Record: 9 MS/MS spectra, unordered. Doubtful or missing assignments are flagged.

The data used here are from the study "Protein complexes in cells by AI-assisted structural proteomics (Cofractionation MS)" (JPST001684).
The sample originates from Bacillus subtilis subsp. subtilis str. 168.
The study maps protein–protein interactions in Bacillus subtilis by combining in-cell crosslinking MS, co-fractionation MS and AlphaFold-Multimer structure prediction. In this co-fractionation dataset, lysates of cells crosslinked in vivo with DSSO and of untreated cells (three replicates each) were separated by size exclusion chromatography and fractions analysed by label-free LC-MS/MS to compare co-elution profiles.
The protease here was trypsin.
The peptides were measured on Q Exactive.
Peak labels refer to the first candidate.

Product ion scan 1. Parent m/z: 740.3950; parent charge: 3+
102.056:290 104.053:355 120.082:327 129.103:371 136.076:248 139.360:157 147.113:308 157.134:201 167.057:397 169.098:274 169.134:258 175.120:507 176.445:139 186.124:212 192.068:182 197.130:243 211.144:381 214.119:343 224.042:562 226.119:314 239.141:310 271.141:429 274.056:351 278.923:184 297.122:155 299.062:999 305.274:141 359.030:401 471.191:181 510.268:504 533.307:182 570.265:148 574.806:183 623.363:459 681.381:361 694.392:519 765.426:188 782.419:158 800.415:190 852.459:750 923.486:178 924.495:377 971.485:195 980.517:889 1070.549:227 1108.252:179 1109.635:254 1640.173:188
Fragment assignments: [(175.120, "y1+"), (510.268, "y4+"), (623.363, "y5+"), (694.392, "y6+"), (765.426, "y7+"), (852.459, "y8+"), (923.486, "y9+"), (980.517, "y10+"), (574.806, "y12++"), (800.415, "b7+"), (1070.549, "b11+"), (471.191, "b4-H2O+"), (570.265, "b5-H2O+"), (782.419, "b7-H2O+"), (102.056, "a1+"), (214.119, "int(VGG)"), (226.119, "int(GPA)"), (271.141, "int(VGGG)"), (120.082, "imm. F"), (136.076, "imm. Y"), (924.495, "y9+ isotope")]
Top hit: EPFDVLVVGGGPAGASAAIYTAR as its M+1 isotope (90%)
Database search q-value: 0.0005 | Taxon: Bacillus subtilis | Precursor neutral mass: 2218.163 Da (M+1 peak)

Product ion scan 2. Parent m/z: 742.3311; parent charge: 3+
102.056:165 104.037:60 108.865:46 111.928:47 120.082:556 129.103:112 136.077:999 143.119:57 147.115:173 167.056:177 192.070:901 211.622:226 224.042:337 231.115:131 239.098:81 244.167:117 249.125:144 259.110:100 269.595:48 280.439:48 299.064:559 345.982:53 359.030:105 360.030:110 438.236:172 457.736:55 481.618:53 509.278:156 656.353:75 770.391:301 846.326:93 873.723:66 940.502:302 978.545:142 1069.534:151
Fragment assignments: [(147.115, "y1+"), (438.236, "y4+"), (509.278, "y5+"), (656.353, "y6+"), (770.391, "y7+"), (940.502, "y9+"), (1069.534, "y10+"), (846.326, "b10+"), (129.103, "y1-H2O+"), (102.056, "imm. E"), (120.082, "imm. F"), (136.077, "imm. Y")]
Top hit: TGDGGASQGDFYEGINFAGAYK (90%)
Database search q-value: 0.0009 | Taxon: Bacillus subtilis | Precursor neutral mass: 2223.971 Da

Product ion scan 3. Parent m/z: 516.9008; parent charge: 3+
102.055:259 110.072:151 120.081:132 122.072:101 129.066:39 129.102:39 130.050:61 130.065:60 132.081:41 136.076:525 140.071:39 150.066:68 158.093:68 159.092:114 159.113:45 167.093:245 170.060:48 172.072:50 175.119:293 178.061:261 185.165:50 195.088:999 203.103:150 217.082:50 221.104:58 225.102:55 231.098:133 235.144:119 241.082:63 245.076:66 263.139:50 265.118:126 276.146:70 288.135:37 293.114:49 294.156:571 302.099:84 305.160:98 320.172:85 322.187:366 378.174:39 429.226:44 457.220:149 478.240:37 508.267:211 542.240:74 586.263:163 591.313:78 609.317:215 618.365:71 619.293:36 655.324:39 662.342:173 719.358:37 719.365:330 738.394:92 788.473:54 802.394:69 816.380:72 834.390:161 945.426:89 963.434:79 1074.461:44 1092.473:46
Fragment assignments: [(175.119, "y1+"), (322.187, "y2+"), (508.267, "y3+"), (662.342, "y5+"), (719.365, "y6+"), (834.390, "y7+"), (963.434, "y8+"), (1092.473, "y9+"), (195.088, "b2+"), (294.156, "b3+"), (457.220, "b4+"), (586.263, "b5+"), (158.093, "y1-NH3+"), (305.160, "y2-NH3+"), (816.380, "y7-H2O+"), (945.426, "y8-H2O+"), (1074.461, "y9-H2O+"), (276.146, "b3-H2O+"), (167.093, "a2+"), (429.226, "a4+"), (129.066, "int(GA)"), (217.082, "int(ED-CO)"), (235.144, "int(VY-CO)"), (245.076, "int(ED)"), (263.139, "int(VY)"), (265.118, "int(YE-CO)"), (293.114, "int(YE)"), (302.099, "int(EDG)"), (102.055, "imm. E"), (110.072, "imm. H"), (120.081, "imm. F"), (136.076, "imm. Y"), (159.092, "imm. W")]
Top hit: GHVYEEDGAT(-h2o)WFR (85%)
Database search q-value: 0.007 | Taxon: Bacillus subtilis | Precursor neutral mass: 1547.681 Da

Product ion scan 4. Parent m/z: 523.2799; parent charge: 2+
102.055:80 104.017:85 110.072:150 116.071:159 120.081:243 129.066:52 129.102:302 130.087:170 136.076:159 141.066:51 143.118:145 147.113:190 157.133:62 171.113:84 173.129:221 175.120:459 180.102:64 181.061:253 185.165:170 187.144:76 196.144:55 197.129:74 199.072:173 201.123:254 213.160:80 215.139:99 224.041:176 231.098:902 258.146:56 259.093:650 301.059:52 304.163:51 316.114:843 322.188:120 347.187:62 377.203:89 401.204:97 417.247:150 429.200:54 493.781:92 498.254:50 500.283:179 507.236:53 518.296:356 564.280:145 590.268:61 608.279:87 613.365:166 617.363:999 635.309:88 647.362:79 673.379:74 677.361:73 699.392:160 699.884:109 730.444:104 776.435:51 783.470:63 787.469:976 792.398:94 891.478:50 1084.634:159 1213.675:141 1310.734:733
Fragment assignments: nothing assigned
Top hit: no confident match
Precursor neutral mass: 1044.545 Da

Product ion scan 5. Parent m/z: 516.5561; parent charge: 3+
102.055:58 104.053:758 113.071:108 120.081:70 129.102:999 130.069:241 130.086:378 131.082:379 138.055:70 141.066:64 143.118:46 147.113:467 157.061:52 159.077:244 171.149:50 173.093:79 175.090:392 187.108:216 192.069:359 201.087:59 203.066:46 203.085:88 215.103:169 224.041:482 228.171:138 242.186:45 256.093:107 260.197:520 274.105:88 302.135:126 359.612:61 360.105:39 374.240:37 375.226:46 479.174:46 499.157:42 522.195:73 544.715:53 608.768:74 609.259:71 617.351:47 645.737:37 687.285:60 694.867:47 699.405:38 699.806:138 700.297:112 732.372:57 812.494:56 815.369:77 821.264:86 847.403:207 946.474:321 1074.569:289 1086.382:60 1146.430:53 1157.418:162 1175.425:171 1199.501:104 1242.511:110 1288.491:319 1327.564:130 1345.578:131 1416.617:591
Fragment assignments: [(147.113, "y1+"), (260.197, "y2+"), (374.240, "y3+"), (699.405, "y6+"), (1345.578, "y11+"), (1416.617, "y12+"), (203.085, "b2+"), (129.102, "y1-H2O+"), (130.086, "y1-NH3+"), (242.186, "y2-H2O+"), (1327.564, "y11-H2O+"), (699.806, "y12-H2O++"), (700.297, "y12-NH3++"), (175.090, "a2+"), (102.055, "imm. E"), (104.053, "imm. M")]
Top hit: MAEAYNMPVENIK and a calcium ion in place of two protons (+37.947 Da), position not fixed by the fragments (90%)
Taxon: Bacillus subtilis | Precursor neutral mass: 1546.646 Da

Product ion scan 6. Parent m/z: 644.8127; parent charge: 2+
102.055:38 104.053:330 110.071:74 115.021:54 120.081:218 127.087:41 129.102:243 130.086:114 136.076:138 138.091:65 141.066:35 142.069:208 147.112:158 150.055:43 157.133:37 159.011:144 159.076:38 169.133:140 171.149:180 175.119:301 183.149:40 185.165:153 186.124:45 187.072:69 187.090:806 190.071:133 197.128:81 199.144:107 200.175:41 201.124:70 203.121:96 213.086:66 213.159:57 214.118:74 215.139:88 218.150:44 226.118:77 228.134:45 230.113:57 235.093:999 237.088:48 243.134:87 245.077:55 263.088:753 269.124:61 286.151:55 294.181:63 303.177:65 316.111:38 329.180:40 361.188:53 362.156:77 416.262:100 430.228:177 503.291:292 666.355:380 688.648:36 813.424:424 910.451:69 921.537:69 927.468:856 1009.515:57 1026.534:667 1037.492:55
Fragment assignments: [(175.119, "y1+"), (303.177, "y2+"), (416.262, "y3+"), (503.291, "y4+"), (666.355, "y5+"), (813.424, "y6+"), (927.468, "y7+"), (1026.534, "y8+"), (263.088, "b2+"), (362.156, "b3+"), (286.151, "y2-NH3+"), (1009.515, "y8-NH3+"), (245.077, "b2-H2O+"), (235.093, "a2+"), (186.124, "int(VN-CO)"), (201.124, "int(SI)"), (214.118, "int(VN)"), (329.180, "int(SIQ)"), (361.188, "int(VNF)"), (104.053, "imm. M"), (120.081, "imm. F"), (136.076, "imm. Y")]
Top hit: MMVNFYSIQR (90%); or MMVNFYSLQR (10%)
Leucine and isoleucine cannot be told apart here.
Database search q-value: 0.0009 | Precursor neutral mass: 1287.611 Da

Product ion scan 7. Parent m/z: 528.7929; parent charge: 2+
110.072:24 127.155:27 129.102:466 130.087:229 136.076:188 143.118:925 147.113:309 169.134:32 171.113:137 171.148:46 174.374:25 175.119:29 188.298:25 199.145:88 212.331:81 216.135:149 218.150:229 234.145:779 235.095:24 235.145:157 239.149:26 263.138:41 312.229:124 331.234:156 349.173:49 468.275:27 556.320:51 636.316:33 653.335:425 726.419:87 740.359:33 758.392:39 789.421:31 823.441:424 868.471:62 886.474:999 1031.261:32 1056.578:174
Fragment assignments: [(147.113, "y1+"), (234.145, "y2+"), (349.173, "y3+"), (789.421, "y7+"), (886.474, "y8+"), (171.113, "b2+"), (823.441, "b8+"), (129.102, "y1-H2O+"), (130.087, "y1-NH3+"), (216.135, "y2-H2O+"), (868.471, "y8-H2O+"), (143.118, "a2+"), (1056.578, "precursor+"), (653.335, "int(PVRGQN(deam))")]
Top hit: GLPVRGQN(deam)SK (99%)
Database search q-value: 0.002 | Taxon: Bacillus subtilis | Precursor neutral mass: 1055.571 Da

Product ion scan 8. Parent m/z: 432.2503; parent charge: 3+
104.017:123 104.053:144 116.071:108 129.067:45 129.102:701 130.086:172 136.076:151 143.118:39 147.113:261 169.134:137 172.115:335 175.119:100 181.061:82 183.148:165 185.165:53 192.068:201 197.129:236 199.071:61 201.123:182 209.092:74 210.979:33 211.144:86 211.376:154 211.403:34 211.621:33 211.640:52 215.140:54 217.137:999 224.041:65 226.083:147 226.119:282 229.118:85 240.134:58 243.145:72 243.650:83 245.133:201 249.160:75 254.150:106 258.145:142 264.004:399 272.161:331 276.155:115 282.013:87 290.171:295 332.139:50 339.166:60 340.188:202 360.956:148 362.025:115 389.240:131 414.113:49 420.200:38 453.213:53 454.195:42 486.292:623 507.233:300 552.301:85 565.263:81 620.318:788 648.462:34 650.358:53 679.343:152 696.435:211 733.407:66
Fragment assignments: [(147.113, "y1+"), (290.171, "y2+"), (389.240, "y3+"), (486.292, "y4+"), (243.650, "y4++"), (696.435, "y6+"), (129.102, "y1-H2O+"), (130.086, "y1-NH3+"), (272.161, "y2-H2O+"), (226.083, "b2-H2O+"), (339.166, "b3-H2O+"), (453.213, "b4-H2O+"), (454.195, "b4-NH3+"), (679.343, "b6-NH3+"), (340.188, "int(PVE(me))")]
Top hit: QDLNKPLPVE(me)K (90%)
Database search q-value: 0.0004 | Taxon: Bacillus subtilis | Precursor neutral mass: 1293.729 Da

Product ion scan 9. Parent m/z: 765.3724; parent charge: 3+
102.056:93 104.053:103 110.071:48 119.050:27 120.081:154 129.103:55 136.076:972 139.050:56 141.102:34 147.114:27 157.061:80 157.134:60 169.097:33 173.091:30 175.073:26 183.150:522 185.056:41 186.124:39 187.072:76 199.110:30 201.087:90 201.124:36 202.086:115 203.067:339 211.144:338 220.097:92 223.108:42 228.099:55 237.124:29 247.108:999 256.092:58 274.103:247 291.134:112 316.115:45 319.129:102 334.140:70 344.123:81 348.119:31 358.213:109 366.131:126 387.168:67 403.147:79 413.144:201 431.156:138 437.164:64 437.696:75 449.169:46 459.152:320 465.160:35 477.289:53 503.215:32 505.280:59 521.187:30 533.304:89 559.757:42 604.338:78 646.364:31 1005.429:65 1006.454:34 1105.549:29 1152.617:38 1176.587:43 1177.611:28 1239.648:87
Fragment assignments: [(533.304, "y5+"), (604.338, "y6+"), (1105.549, "y11+"), (1176.587, "y12+"), (437.696, "b9++"), (1005.429, "b10+"), (503.215, "b10++"), (559.757, "b11++"), (104.053, "imm. M")]
Top hit: RN(deam)AMGASNAMIAADMALAGITSR (25%); or RNAMGASN(deam)AMIAADMALAGITSR (20%)
Too few site-determining ions to place the modification firmly.
Precursor neutral mass: 2293.095 Da